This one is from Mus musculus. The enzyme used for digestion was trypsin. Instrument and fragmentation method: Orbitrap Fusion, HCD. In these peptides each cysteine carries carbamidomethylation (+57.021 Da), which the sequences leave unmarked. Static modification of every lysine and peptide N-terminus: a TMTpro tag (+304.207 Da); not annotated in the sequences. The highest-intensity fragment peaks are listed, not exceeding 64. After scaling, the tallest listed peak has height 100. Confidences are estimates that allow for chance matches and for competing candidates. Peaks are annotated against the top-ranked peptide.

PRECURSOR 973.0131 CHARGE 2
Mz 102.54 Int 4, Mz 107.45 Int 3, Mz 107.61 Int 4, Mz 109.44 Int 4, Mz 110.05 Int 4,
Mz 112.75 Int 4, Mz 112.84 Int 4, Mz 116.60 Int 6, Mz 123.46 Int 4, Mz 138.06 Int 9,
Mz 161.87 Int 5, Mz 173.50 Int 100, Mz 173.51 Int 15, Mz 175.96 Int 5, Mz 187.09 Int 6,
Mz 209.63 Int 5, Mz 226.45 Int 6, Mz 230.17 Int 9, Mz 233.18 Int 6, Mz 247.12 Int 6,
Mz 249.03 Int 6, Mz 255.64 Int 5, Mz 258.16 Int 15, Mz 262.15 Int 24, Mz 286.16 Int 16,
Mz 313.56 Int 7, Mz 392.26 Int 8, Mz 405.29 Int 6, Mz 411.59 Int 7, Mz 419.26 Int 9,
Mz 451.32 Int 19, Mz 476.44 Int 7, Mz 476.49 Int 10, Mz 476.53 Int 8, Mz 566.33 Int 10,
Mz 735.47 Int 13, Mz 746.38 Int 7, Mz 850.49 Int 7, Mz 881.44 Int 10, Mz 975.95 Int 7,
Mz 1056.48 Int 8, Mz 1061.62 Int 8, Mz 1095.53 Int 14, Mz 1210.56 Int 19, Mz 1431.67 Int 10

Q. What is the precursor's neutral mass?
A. 1944.012 Da = 2 × (m/z − 1.00728).

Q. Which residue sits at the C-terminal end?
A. Lysine, symbol K.

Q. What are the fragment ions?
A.
m/z 419.26: b1
m/z 451.32: y1
m/z 566.33: b2
m/z 735.47: y4
m/z 881.44: b5
m/z 1095.53: b7
m/z 1210.56: b8

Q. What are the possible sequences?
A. NFGEEVDDGNLK
How sure: very high